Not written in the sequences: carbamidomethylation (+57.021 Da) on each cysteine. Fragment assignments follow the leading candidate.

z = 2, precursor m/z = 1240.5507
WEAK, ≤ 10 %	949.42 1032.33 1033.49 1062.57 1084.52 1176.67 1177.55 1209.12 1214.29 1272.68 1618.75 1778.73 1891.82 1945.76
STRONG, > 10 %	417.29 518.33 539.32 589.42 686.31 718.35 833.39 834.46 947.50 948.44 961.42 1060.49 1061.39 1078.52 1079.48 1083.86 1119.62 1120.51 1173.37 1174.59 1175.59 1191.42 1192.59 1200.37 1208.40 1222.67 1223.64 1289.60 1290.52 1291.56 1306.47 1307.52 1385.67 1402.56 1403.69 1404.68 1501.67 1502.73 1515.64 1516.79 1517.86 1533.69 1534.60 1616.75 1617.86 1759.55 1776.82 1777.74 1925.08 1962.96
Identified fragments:
- 417.29: y3
- 518.33: y4
- 589.42: y5
- 718.35: y6
- 833.39: y7
- 947.50: y8
- 1060.49: y9
- 1174.59: y10
- 1289.60: y11
- 1501.67: y13
- 1616.75: y14
- 1776.82: y15
- 1119.62: y19++
- 1078.52: b9
- 1191.42: b10
- 1306.47: b11
- 1533.69: b13
- 1891.82: b16
- 1962.96: b17
- 1272.68: y11-NH3
- 1385.67: y12-NH3
- 539.32: b5-H2O
- 686.31: b6-H2O
- 961.42: b8-H2O
- 1515.64: b13-H2O
- 1945.76: b17-NH3
- 1402.56: y12 or b12-H2O
- 834.46: y7 isotope
- 948.44: y8 isotope
- 1061.39: y9 isotope
- 1079.48: b9 isotope
- 1175.59: y10 isotope
- 1192.59: b10 isotope
- 1290.52: y11 isotope
- 1307.52: b11 isotope
- 1502.73: y13 isotope
- 1534.60: b13 isotope
- 1617.86: y14 isotope
- 1777.74: y15 isotope
Match: ELAGWM(ox)CDVLDNINDEATIER
Reliability: 99%
Lower-ranked matches: none close
PTMs: oxidation on M6
Error: -5.1 ppm
Share of listed intensity explained: 76%
Bonds covered: 14 of 20
Measured neutral mass: 2479.087 Da

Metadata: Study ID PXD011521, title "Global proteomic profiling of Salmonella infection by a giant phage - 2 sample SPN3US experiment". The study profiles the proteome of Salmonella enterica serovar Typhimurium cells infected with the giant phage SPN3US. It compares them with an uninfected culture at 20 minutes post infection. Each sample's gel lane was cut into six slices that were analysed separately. The sample was digested using trypsin. The instrument was LTQ Orbitrap Velos. Fragment tolerance: 0.5 m/z.